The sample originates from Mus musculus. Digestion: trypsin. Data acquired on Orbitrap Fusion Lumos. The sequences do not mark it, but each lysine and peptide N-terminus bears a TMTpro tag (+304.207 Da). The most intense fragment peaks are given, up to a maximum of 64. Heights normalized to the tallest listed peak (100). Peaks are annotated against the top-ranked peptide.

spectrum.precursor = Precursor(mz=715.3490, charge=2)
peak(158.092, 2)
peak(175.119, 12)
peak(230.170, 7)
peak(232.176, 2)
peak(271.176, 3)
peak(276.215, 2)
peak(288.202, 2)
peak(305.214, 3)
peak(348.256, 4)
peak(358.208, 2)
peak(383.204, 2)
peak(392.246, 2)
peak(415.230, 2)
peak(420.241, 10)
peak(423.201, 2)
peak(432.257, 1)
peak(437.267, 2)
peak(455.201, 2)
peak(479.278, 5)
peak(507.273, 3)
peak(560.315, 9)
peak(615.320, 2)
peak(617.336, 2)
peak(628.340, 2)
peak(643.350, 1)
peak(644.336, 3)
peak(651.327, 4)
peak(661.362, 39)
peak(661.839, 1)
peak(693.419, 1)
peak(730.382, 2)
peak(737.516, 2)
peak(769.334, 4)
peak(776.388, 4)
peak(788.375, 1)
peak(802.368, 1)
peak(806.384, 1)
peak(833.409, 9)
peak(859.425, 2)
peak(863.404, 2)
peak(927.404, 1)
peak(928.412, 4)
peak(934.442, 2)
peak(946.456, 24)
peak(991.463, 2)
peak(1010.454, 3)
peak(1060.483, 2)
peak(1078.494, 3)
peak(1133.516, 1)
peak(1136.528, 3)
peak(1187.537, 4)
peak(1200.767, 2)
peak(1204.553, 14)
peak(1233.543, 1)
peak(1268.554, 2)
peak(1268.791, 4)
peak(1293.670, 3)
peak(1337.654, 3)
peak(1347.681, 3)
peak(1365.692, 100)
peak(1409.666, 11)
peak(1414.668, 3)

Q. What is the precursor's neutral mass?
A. Result 1428.683 Da; calc: (m/z − 1.00728) × 2.

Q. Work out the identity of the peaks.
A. 175.119 (y1); 288.202 (y2); 432.257 (y4); 560.315 (y6); 661.362 (y7); 776.388 (y8); 1010.454 (y10); 420.241 (b1); 507.273 (b2); 769.334 (b4); 927.404 (b6); 158.092 (y1-NH3); 271.176 (y2-NH3); 358.208 (y3-NH3); 415.230 (y4-NH3); 643.350 (y7-H2O); 644.336 (y7-NH3); 859.425 (y9-CH4SO); 946.456 (y10-CH4SO); 806.384 (b5-CH4SO); 863.404 (b6-CH4SO); 934.442 (b7-CH4SO); 991.463 (b8-CH4SO); 1078.494 (b9-CH4SO); 392.246 (a1); 479.278 (a2); 305.214 (tag ion)

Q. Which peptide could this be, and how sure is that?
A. {"DSM[Oxidation]DTGAGSIR": 0.99}

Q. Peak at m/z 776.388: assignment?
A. m/z 776.388 is labelled y8, which refers to the last 8 residues (DTGAGSIR), charge 1+.

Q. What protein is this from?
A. ATPase inhibitor, mitochondrial (Atp5if1, O35143), residues 31 to 41.